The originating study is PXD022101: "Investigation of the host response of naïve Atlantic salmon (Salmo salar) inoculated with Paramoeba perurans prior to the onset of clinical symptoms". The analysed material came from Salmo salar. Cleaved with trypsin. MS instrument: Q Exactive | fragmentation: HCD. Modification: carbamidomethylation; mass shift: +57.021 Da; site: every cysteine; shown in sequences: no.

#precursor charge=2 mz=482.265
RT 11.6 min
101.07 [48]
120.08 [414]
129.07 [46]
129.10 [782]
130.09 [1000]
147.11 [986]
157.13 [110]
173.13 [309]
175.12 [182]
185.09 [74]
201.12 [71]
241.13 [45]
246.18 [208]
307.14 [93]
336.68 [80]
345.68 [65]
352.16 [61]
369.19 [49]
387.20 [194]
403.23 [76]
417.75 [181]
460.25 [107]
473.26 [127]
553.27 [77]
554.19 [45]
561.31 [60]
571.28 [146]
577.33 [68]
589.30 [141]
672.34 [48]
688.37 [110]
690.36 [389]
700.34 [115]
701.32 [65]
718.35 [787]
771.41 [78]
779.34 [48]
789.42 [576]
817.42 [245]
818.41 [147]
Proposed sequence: ETRPSFVK - 98%
Matched intensity: 77% | Bond coverage: 5 of 7 | Stretches of unproven order: T2-R3, P4-S5
Fragment matches: 120.08 (imm F), 129.10 (y1-H2O+), 130.09 (y1-NH3+), 147.11 (y1+), 185.09 (int(PS)), 246.18 (y2+), 369.19 (b3-H2O+), 387.20 (b3+), 417.75 (y7++), 473.26 (precursor-H2O++), 553.27 (b5-H2O+), 571.28 (b5+), 577.33 (y5+), 690.36 (a6+), 700.34 (b6-H2O+), 701.32 (b6-NH3+), 718.35 (b6+), 789.42 (a7+), 817.42 (b7+)